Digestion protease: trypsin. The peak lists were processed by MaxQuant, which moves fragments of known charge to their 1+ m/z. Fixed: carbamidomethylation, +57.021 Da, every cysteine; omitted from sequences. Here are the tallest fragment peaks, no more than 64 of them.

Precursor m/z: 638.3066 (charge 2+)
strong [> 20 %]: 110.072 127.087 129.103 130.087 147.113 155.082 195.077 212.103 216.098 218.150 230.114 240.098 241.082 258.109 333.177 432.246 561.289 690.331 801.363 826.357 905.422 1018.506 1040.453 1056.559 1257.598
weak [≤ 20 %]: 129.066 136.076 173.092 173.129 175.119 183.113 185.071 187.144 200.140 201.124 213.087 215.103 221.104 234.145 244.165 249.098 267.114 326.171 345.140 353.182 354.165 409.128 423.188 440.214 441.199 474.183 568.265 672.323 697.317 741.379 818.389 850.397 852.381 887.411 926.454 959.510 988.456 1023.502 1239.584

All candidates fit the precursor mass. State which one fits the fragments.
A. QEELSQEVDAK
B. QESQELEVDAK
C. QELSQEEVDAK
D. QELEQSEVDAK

Final answer: C, QELSQEEVDAK. Matching b and y ions: 7 for A, 8 for B, 10 for C and 8 for D.

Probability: 99%
Assigned peaks: y1-18 at 129.103; y1-17 at 130.087; y1 at 147.113; y2-18 at 200.140; y2-17 at 201.124; VD internal at 215.103; SQ internal at 216.098; y2 at 218.150; a2 at 230.114; b2-18 at 240.098; b2-17 at 241.082; b2 at 258.109; y3 at 333.177; SQE internal at 345.140; b3-18 at 353.182; b3-17 at 354.165; y4 at 432.246; b4-18 at 440.214; b4-17 at 441.199; SQEE internal at 474.183; y5 at 561.289; y6-18 at 672.323; y6 at 690.331; b6-18 at 697.317; y7-17 at 801.363; y7 at 818.389; b7-18 at 826.357; y8-18 at 887.411; y8 at 905.422; y9 at 1018.506; b9-18 at 1040.453